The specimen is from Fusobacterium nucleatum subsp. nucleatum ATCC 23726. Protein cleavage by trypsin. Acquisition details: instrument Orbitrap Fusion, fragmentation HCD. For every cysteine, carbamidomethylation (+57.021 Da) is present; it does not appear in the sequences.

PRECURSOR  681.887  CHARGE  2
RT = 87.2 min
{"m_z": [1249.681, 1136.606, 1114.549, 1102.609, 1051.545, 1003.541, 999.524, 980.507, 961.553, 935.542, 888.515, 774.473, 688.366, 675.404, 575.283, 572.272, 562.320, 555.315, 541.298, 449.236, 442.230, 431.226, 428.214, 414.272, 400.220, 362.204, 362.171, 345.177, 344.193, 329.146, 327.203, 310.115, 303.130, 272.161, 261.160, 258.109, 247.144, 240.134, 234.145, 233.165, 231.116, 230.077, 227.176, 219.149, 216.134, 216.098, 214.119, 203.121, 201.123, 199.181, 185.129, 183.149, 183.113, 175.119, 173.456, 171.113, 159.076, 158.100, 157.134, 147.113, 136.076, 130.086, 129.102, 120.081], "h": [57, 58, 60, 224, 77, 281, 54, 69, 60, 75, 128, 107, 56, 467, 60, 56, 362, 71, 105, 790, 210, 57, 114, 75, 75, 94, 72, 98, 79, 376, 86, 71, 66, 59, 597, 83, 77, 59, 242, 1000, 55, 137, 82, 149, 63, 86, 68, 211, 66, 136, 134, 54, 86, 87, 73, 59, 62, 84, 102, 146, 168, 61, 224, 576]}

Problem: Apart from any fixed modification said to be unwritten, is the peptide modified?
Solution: Nope.

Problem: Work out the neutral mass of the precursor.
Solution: With 1.00728 as the proton mass, (m/z − 1.00728) × 2 = 1361.759 Da.

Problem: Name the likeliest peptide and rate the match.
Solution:
1) IFVDNVLISQSK	0.99

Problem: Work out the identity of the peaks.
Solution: imm(F) = 120.081, y1-H2O = 129.102, y1-NH3 = 130.086, y1 = 147.113, internal-IS-H2O = 183.113, internal-LI-CO = 199.181, internal-IS = 201.123, internal-NV = 214.119, internal-SQ = 216.098, y2-H2O = 216.134, internal-FV-CO = 219.149, internal-LI = 227.176, internal-DN = 230.077, a2 = 233.165, y2 = 234.145, internal-FV = 247.144, b2 = 261.160, internal-SQS = 303.130, internal-NVL = 327.203, internal-VDN = 329.146, y3-H2O = 344.193, y3-NH3 = 345.177, internal-FVD = 362.171, y3 = 362.204, internal-VDNV = 428.214, y4-H2O = 431.226, internal-DNVL = 442.230, y4 = 449.236, y5 = 562.320, b5-NH3 = 572.272, y6 = 675.404, b6 = 688.366, y7 = 774.473, y8 = 888.515, y9 = 1003.541, y10 = 1102.609, y11 = 1249.681